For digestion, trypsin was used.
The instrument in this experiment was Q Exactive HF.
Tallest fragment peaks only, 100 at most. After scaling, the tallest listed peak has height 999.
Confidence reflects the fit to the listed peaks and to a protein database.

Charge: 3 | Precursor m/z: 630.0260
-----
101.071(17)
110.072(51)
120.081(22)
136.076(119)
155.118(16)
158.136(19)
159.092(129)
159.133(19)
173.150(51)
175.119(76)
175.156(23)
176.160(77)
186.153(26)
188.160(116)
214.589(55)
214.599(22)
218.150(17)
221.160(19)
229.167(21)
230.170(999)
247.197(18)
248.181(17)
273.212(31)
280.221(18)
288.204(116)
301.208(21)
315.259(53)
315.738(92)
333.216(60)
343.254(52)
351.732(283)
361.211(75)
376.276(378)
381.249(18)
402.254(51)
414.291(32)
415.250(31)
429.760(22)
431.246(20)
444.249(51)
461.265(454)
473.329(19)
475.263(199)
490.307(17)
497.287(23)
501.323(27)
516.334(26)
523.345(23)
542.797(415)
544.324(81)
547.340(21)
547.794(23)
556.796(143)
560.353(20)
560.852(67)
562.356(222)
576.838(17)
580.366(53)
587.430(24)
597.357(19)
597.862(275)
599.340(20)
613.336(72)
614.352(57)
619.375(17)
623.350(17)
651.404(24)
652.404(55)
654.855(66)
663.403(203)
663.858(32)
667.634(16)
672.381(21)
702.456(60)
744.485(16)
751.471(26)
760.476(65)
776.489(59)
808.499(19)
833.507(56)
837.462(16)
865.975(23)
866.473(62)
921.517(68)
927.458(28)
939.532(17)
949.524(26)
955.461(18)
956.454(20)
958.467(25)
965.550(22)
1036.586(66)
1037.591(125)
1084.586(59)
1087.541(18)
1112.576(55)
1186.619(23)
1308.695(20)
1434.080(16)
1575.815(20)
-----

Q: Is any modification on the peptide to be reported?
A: Yes, this peptide has a TMT 6/10/11-plex tag on the N-terminus, a TMT 6/10/11-plex tag on K1, carbamidomethylation on C4 and a TMT 6/10/11-plex tag on K9.

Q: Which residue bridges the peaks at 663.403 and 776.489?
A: gap=113.086; residue=leucine or isoleucine (L/I); residue mass=113.084

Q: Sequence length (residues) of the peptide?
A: 9 amino acid residues.

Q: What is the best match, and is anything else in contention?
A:
1) [TMT6plex]-K[TMT6plex]DSC[Carbamidomethyl]YLTWK[TMT6plex] 0.99

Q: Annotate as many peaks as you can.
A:
- tag ion, 230.170
- y1+, 376.276
- b2++, 351.732
- y2+, 562.356
- y3+, 663.403
- b4++, 475.263
- b5++, 556.796
- immonium W, 159.092
- immonium Y, 136.076
- b6++, 613.336
- b7-H2O++, 654.855
- b2+, 702.456
- y4+, 776.489
- a5+, 1084.586
- b5+, 1112.576
- b7++, 663.858
- b4+, 949.524
- b1+, 587.430
- b5-H2O++, 547.794
- y7+, 1186.619
- b7-H2O+, 1308.695

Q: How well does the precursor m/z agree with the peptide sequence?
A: Error +1.5 ppm vs. calculated m/z 630.0250.

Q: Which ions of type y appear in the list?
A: y1, y2, y3, y4 and y7.